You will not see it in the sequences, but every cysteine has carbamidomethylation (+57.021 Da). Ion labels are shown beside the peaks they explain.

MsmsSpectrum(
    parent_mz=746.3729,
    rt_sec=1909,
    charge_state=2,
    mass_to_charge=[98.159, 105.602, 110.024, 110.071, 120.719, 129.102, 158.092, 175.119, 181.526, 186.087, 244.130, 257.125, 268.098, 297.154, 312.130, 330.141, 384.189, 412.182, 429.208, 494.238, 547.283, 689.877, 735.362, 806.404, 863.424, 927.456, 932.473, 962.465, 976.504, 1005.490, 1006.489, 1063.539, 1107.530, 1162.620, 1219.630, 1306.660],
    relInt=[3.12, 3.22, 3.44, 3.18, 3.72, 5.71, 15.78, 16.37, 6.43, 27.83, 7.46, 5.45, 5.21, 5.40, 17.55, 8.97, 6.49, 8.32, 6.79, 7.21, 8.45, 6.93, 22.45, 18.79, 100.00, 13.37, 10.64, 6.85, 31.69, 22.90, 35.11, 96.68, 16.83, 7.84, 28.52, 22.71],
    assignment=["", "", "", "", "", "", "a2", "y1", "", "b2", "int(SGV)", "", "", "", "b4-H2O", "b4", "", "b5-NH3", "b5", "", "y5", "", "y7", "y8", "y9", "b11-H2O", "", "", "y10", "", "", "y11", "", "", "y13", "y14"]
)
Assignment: NASGVSLGASTATAER
Probability correct: 99%
Bond coverage: 10 of 15
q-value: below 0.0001
Neutral mass: 1490.731 Da

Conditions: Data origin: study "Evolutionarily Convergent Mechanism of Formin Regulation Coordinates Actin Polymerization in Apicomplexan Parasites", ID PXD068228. Derived from Toxoplasma gondii ME49. Conditions of this sample: strain: ME49; extract: in-gel tryptic digest. Protease for the digest: trypsin. Measured on Orbitrap Eclipse.